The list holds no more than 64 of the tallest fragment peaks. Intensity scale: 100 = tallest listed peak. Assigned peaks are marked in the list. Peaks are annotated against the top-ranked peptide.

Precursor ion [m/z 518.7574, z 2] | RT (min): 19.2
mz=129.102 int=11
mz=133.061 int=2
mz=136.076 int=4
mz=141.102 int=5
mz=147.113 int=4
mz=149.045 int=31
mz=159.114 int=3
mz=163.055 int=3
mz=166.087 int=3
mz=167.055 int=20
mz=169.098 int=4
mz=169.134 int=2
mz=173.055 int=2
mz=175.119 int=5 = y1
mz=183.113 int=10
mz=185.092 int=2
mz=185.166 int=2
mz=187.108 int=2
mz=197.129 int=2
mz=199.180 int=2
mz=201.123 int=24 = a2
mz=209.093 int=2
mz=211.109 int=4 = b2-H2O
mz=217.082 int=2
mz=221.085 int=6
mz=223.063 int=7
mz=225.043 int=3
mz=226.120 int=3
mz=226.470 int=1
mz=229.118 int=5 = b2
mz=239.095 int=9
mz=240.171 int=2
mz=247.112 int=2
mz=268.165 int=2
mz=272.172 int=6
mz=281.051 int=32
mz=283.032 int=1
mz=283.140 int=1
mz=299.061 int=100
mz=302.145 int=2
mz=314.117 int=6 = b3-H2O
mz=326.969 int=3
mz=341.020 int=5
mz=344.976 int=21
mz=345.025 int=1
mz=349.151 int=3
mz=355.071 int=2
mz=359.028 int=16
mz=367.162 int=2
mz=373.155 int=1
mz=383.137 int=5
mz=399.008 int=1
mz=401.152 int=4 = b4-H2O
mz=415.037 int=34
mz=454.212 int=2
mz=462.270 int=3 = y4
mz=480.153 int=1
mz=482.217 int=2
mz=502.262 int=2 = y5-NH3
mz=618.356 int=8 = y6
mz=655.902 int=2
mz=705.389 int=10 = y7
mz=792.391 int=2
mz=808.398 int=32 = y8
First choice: EVCSVGSSLR [0.99]
Modified residues: none | Elemental formula: C41H73N13O16S | Explained intensity: 21% | Bonds covered: 5 of 9 | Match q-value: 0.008 | Order not fixed by the main ion series: E1-V2, V5-G6, S7-L9

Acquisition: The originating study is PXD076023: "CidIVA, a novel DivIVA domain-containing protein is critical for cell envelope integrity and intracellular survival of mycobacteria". Sample conditions: organism: Mycobacterium smegmatis; material: cell lysate immunoprecipitate; treatment: anti-FLAG pull-down; time: 12 h growth. The enzyme used for digestion was trypsin. Fragmentation was carried out by HCD, with orbitrap as the instrument.